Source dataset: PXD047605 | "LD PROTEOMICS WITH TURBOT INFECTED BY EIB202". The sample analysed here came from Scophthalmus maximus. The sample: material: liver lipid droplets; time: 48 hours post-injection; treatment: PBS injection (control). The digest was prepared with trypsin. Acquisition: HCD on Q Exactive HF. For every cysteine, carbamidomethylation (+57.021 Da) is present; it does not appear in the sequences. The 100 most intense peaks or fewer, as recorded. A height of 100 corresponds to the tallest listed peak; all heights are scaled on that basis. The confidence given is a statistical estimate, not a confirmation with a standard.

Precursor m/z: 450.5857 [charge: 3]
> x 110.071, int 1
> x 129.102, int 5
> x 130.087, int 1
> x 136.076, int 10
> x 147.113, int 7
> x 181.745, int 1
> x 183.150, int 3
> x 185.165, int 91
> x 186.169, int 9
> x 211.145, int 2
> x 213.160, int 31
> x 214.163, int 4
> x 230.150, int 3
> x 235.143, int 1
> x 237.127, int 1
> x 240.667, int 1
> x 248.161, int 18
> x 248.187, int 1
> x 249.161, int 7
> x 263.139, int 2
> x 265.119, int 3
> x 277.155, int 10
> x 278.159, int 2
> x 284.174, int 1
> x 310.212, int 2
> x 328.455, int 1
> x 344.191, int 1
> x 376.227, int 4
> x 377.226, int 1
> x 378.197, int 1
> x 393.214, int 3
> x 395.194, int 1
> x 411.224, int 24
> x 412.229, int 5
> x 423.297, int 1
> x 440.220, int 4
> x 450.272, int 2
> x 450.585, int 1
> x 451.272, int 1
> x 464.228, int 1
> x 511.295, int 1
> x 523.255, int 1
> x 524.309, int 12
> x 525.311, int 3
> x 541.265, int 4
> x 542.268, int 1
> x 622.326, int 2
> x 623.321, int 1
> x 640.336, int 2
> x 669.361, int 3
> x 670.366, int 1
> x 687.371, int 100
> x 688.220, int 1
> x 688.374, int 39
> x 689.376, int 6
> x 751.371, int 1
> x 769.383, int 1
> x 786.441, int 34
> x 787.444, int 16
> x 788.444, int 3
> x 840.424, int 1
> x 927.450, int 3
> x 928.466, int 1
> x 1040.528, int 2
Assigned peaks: 147.113 [y1] | 129.102 [y1-H2O] | 183.150 [a2] | 927.450 [y8] | 310.212 [b3] | 211.145 [b2] | 640.336 [y5] | 622.326 [y5-H2O] | 1040.528 [y9] | 769.383 [y6] | 511.295 [y4] | 130.087 [y1-NH3] | 423.297 [b4] | 450.585 [precursor^3+] | 751.371 [y6-H2O] | 840.424 [y7] | 284.174 [y2] | 464.228 [y8^2+] | 110.071 [imm H] | 623.321 [y5-NH3]
Peptide matches: {"PLVLSAEENLHK": 0.90}
Calculated mass: 1348.7351 Da; Error: +0.2 ppm; Cleavages seen: 9 of 11; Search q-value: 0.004; Stretches of unproven order: P1-L2, N9-L10